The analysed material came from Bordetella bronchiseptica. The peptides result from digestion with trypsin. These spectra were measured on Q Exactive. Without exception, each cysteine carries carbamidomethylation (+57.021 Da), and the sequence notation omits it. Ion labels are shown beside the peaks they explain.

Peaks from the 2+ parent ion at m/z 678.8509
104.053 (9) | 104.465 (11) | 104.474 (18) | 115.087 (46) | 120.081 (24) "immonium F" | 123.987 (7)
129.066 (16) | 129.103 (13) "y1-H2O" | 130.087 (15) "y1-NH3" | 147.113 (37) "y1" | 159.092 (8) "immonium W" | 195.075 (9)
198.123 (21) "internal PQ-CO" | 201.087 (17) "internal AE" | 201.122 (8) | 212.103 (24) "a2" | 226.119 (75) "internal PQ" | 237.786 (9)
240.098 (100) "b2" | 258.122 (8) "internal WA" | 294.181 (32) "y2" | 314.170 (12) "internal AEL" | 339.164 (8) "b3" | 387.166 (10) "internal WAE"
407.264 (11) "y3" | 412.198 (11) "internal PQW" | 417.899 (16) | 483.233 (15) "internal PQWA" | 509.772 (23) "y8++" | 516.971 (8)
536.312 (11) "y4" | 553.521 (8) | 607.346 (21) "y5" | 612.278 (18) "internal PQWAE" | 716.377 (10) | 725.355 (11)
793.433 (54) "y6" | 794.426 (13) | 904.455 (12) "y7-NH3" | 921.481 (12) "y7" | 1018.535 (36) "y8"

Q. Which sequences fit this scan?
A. [-17.0265]-QQVPQWAELFK (0.99)

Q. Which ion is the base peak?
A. The peak at m/z 240.098 belongs to b2, i.e. the first 2 residues (QQ), charge 1+.

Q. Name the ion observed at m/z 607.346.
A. m/z 607.346 corresponds to y5, i.e. the last 5 residues (AELFK), charge 1+.

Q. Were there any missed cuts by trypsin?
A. None present.